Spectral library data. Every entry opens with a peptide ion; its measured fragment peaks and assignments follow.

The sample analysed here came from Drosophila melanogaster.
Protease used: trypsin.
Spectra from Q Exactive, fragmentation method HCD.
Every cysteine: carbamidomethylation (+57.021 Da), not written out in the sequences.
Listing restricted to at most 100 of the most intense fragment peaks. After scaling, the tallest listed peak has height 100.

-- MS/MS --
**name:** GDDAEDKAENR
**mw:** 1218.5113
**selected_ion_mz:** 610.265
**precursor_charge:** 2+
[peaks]
108.505  6
110.072  14
112.087  7 imm. R-NH3
127.051  29
129.103  100
129.113  10 imm. R
130.086  25
136.076  47
137.005  6
145.060  10 a2
147.113  66
159.076  13
167.056  8
167.982  6
169.054  6
172.072  7
173.056  46 b2
173.092  18
175.119  41 y1
178.051  6
185.055  13
185.092  8
187.071  19
195.077  6
200.139  7
201.087  11
203.067  12
203.102  11
207.113  33
213.087  8
216.098  8
226.119  10
228.745  10
231.061  21
231.097  16
235.084  9
235.107  53
239.093  8
240.134  18
252.108  22
258.145  48
270.072  10 b3-H2O
272.134  9 y2-NH3
276.156  32
285.010  20
288.083  68 b3
289.160  47 y2
292.129  8
299.063  7
303.758  8
316.113  9 DAE internal
318.145  29
323.145  23
333.175  8
336.154  27
341.111  6 b4-H2O
355.069  29
359.123  8 b4
359.191  12
377.203  69
418.203  18 y3
419.201  8
430.230  8
448.240  26
465.192  8
472.215  9 y4-NH3
489.244  46 y4
575.290  6
593.305  30
617.339  42 y5
716.319  7
732.365  47 y6
775.011  6
844.398  7
861.406  23 y7
862.398  13
932.431  11 y8
Probability correct: 99%